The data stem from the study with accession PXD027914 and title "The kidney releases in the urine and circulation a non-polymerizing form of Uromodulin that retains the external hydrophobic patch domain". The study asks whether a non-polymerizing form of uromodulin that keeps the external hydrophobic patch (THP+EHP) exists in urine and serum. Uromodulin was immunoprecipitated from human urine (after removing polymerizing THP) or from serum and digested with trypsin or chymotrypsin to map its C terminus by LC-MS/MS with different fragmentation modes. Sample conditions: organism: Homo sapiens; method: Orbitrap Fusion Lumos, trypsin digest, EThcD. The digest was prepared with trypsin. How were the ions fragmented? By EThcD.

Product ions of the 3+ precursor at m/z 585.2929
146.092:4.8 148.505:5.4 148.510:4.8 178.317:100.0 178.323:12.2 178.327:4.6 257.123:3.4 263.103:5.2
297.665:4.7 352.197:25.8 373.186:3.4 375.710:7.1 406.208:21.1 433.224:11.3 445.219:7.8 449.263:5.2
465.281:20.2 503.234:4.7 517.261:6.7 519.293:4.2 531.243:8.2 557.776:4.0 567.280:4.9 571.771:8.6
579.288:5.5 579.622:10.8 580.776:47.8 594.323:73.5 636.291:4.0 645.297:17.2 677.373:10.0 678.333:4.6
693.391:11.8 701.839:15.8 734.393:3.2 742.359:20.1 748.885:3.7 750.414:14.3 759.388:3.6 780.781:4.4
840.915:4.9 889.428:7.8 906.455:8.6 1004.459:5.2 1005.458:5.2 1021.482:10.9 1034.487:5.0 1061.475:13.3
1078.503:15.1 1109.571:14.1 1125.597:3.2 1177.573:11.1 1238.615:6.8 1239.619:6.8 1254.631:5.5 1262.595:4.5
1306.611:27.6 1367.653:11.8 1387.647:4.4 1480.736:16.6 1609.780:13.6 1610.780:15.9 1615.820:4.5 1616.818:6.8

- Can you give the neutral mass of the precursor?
  The m/z less the proton mass (1.00728), all multiplied by 3, is 1752.857 Da.

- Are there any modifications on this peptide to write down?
  Negative.

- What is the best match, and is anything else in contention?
  1. QELEELFDGVELPVH 99%

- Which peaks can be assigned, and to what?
  146.092 (c1); 263.103 (FD internal); 297.665 (y5++); 352.197 (y3); 375.710 (y7++); 433.224 (y8++); 449.263 (z4); 465.281 (y4); 517.261 (c4); 579.288 (prec-H2O+++); 579.622 (prec-NH3+++); 594.323 (y5); 645.297 (c5-H); 677.373 (z6); 693.391 (y6); 734.393 (z7); 742.359 (b6); 748.885 (y13++); 750.414 (y7); 759.388 (c6); 889.428 (b7); 906.455 (c7); 1004.459 (b8); 1005.458 (b8 13C); 1021.482 (c8); 1061.475 (b9); 1078.503 (c9); 1109.571 (z10); 1125.597 (y10); 1177.573 (c10); 1238.615 (z11); 1239.619 (z11+H); 1254.631 (y11); 1306.611 (c11); 1367.653 (z12); 1480.736 (z13); 1609.780 (z14); 1610.780 (z14 13C); 1615.820 (c14); 1616.818 (c14 13C)

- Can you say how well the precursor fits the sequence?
  We calculate m/z 585.2930, so the error is -0.1 ppm.